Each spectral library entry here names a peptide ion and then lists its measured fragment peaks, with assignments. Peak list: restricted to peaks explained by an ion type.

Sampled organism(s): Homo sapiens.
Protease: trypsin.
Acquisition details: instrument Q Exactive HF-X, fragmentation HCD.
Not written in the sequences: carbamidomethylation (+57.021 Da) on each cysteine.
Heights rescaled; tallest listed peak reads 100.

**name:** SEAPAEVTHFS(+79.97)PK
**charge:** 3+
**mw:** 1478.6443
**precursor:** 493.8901
      idx      mass      Int. Annotation
=======================================
        1    201.09       6.0 EA internal
        2    217.08     100.0      b(2)
        3    226.16       4.8  y(2)-H2O
        4    240.14       4.5 APA internal
        5    244.17      20.5      y(2)
        6    288.12       9.7      b(3)
        7    298.14      23.3 EAP internal
        8    397.21       7.6 PAEV internal
        9    398.18      12.3   y(10)^3
       10    411.17       3.9      y(3)
       11    460.26      10.7 y(4)-H3PO4
       12    499.26       5.9 y(9)-H3PO4^2
       13    547.79      34.6 y(10)-H3PO4^2
       14    583.31       8.9 y(11)-H3PO4^2
       15    596.77      15.0   y(10)^2
       16    695.29       5.7      y(5)
       17    698.36      14.7 y(6)-H3PO4
       18    796.34      11.8      y(6)
       19    895.41       8.1      y(7)
       20    926.48      16.2 y(8)-H3PO4
       21    997.51      18.8 y(9)-H3PO4
       22   1006.44       3.3  y(8)-H2O
       23   1095.49      10.5      y(9)
Reliability: firm, 99%